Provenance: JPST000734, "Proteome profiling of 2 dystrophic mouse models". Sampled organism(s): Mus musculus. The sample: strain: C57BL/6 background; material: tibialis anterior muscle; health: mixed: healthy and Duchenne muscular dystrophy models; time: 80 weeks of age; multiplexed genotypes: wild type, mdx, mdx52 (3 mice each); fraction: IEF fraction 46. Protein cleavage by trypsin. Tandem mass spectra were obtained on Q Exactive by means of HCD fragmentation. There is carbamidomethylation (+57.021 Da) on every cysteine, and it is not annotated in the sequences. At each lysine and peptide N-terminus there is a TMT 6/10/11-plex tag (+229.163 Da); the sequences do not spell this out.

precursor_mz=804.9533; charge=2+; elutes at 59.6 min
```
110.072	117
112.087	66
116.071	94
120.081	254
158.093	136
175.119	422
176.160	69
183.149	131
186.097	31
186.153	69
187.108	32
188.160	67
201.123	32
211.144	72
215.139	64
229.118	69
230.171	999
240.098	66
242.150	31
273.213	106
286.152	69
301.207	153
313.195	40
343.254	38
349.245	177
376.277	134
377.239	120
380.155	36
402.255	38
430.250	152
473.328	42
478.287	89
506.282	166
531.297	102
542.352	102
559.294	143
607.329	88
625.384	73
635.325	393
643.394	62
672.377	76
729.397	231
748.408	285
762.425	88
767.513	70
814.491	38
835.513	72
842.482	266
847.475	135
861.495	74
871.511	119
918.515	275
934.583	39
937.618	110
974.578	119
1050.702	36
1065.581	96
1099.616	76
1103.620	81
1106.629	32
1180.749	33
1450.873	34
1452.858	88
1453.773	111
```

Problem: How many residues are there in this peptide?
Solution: 11 residues long.

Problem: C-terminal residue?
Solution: R = arginine.

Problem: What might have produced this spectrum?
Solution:
1. FEELVAFIQQR, high, 99%

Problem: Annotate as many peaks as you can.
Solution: {"112.087": "imm R-17", "120.081": "imm F", "158.093": "y1-17", "175.119": "y1", "230.171": "intact tag", "286.152": "y2-17", "349.245": "a1", "377.239": "b1", "478.287": "a2", "506.282": "b2", "607.329": "a3", "635.325": "b3", "748.408": "b4", "762.425": "y6", "847.475": "b5", "861.495": "y7", "918.515": "b6", "974.578": "y8", "1065.581": "b7", "1103.620": "y9"}

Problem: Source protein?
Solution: Titin (Ttn, A2ASS6), residues 9527 to 9537.

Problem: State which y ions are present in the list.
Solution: y1, y6, y7, y8 and y9.

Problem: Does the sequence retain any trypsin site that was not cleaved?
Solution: Zero.